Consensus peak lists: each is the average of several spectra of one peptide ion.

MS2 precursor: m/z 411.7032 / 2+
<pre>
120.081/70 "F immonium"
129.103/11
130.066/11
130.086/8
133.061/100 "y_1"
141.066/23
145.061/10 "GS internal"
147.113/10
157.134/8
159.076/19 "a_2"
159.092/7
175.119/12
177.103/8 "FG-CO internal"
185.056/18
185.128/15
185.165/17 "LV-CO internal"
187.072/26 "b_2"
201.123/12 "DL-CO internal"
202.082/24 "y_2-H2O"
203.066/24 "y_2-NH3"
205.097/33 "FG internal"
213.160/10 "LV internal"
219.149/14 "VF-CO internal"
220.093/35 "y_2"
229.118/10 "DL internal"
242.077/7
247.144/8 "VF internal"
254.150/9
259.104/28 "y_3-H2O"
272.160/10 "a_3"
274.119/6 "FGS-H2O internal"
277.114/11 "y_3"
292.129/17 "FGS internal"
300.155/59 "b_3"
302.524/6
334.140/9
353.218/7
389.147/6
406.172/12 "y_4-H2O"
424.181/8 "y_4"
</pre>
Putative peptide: ADLVFGSN
How sure: confident
PTMs: none
Matched intensity: 77%
Backbone bonds with an ion: 6 of 7
Taxon: Escherichia coli
Residues whose order the peaks leave open: A1-D2

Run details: Sample from Escherichia coli. MS/MS fragmentation: HCD.